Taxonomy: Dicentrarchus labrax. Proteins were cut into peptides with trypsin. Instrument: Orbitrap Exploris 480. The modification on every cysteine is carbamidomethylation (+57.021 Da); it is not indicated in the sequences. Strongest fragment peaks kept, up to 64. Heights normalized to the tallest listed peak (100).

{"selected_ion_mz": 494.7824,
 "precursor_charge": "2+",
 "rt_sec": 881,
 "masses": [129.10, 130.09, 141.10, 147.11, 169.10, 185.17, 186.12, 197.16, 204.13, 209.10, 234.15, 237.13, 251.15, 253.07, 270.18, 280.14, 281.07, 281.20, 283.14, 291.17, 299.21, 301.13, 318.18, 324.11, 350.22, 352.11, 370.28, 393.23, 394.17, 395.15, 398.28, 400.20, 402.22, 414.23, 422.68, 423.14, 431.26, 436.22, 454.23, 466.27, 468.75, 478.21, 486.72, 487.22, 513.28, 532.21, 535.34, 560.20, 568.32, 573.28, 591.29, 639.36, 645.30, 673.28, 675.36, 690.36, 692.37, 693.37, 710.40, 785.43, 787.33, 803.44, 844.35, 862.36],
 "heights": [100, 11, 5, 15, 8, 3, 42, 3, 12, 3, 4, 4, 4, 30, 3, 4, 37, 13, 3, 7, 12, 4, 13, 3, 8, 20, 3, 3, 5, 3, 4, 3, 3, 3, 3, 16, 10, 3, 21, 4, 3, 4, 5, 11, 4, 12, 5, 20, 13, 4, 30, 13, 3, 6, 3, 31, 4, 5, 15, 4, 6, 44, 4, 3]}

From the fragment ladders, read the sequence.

With a charge of 2+, the precursor at m/z 494.7824 amounts to 987.550 Da as a neutral molecule.

y series read C-terminus first; origin at water plus a proton (19.018):
y1 147.11: +128.09 = K
y2 234.15: +87.04 = S
y3 291.17: +57.02 = G
y4 454.23: +163.06 = Y
y5 591.29: +137.06 = H
y6 690.36: +99.07 = V
y7 803.44: +113.08 = L/I
MH+ exceeds the last y ion by 185.12, corresponding to possibly G + K

b series (read from the N-terminus; start 1.007, a proton):
b2 186.12: +185.11 = possibly G + K
b3 299.21: +113.09 = L/I
b4 398.28: +99.07 = V
b5 535.34: +137.06 = H

What the steps support is [185.11]LVHYGSK; they leave the rest open. I and L are not distinguished.

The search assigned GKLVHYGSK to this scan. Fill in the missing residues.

GK accounts for the 185.11 gap (calc. 185.116).
Calculated mass 987.550 Da; observed 987.550 Da.

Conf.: near certain
Peak annotations: 129.10 y1-H2O, 803.44 y7, 186.12 b2, 690.36 y6, 591.29 y5, 454.23 y4, 147.11 y1, 281.20 b3-H2O, 299.21 b3, 130.09 y1-NH3, 169.10 b2-NH3, 350.22 internal-LVH, 291.17 y3, 535.34 b5, 234.15 y2, 573.28 y5-H2O, 466.27 y8++, 398.28 b4, 785.43 y7-H2O, 513.28 internal-LVHY, 400.20 internal-VHY, 402.22 y7++, 370.28 a4, 436.22 y4-H2O